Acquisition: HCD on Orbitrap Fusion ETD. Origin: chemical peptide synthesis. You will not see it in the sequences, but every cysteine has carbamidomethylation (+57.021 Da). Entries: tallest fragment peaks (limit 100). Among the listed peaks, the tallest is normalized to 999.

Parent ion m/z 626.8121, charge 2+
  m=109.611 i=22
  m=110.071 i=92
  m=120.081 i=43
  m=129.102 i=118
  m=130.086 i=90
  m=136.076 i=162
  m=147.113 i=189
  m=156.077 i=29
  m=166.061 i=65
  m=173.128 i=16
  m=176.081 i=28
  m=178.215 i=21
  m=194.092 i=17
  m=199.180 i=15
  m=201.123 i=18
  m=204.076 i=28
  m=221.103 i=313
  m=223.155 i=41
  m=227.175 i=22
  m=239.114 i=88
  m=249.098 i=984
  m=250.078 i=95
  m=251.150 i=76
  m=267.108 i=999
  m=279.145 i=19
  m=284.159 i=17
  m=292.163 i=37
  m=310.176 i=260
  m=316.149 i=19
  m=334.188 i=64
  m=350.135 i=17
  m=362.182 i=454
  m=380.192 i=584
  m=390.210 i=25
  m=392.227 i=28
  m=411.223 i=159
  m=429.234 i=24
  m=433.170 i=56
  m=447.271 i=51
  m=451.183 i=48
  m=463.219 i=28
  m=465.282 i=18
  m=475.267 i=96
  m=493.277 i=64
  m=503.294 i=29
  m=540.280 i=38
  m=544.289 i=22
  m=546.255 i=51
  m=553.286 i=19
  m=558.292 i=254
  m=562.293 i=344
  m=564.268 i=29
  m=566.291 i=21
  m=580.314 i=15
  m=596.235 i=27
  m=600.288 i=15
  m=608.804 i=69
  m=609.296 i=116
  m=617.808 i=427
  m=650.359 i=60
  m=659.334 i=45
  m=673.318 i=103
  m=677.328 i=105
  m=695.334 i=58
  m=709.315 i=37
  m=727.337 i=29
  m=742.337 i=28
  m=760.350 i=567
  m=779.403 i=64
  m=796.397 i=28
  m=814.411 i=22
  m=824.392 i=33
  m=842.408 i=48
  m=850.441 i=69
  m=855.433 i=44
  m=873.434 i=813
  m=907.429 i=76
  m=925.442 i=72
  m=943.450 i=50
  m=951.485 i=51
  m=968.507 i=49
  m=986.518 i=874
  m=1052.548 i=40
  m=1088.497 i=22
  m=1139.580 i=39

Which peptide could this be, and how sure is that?
EHLLSDFTYK (confidence 0.99)

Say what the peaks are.
y1 147.113, y2 310.176, y3 411.223, y4 558.292, y5 673.318, y6 760.350, y7 873.434, y8 986.518, y9++ 562.293, b2 267.108, b3 380.192, b4 493.277, b6 695.334, b7 842.408, b8 943.450, y1-H2O 129.102, y1-NH3 130.086, y2-H2O 292.163, y4-H2O 540.280, y6-H2O 742.337, y8-H2O 968.507, y9-H2O++ 553.286, b2-H2O 249.098, b3-H2O 362.182, b4-H2O 475.267, b6-H2O 677.328, b7-H2O 824.392, b8-H2O 925.442, b8-H2O++ 463.219, b9-H2O 1088.497, a2 239.114, a4 465.282, a7 814.411, precursor-H2O++ 617.808, int. LS-CO 173.128, int. LL-CO 199.180, int. LS 201.123, int. HL-CO 223.155, int. LL 227.175, int. HL 251.150, int. LSD 316.149, int. SDF 350.135, int. LLSD 429.234, int. SDFT 451.183, immonium H 110.071, immonium F 120.081, immonium Y 136.076

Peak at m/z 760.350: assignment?
You are looking at y6 at m/z 760.350, which corresponds to the last 6 residues (SDFTYK), charge 1+.

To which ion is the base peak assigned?
At m/z 267.108 the ion is b2, which denotes the first 2 residues (EH), charge 1+.

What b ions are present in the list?
b2, b3, b4, b6, b7 and b8.